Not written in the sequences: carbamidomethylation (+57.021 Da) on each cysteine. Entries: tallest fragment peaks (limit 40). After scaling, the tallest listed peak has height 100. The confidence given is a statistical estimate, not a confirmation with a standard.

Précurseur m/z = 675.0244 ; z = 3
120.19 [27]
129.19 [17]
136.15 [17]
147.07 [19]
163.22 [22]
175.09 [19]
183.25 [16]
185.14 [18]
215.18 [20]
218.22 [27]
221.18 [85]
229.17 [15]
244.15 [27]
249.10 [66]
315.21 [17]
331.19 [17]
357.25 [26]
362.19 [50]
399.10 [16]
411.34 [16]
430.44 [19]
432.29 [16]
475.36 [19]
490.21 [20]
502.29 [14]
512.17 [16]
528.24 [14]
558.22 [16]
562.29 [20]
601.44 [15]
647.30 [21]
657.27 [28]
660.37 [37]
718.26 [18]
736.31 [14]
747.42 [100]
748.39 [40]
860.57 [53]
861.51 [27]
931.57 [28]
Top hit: TFILCTIDQALSNNTIAK - 99%
Modifications: only the fixed ones; Elemental formula: C88H147N23O29S; Calculated monoisotopic mass: 2022.0456 Da; Error: +2.9 ppm; Intensity explained: 60%; Bonds covered: 12 of 17; Precursor neutral mass: 2022.051 Da; Order not fixed by the main ion series: T1-F2, C5-T6, I7-Q9
Peaks accounted for:
m/z 147.07: y1
m/z 218.22: y2
m/z 331.19: y3
m/z 432.29: y4
m/z 660.37: y6
m/z 747.42: y7
m/z 860.57: y8
m/z 931.57: y9
m/z 249.10: b2
m/z 362.19: b3
m/z 475.36: b4
m/z 736.31: b6
m/z 129.19: y1-H2O
m/z 221.18: a2
m/z 120.19: F immonium
m/z 748.39: y7 13C
m/z 861.51: y8 13C

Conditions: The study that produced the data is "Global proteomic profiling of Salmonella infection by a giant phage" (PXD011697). Organism of origin: Salmonella phage SPN3US. Recorded for this sample: material: cells; medium: M9CA medium with glucose. enzyme=trypsin. The measurements were made on Orbitrap Fusion Lumos. Low-resolution MS/MS; allow 0.5 m/z on fragment masses.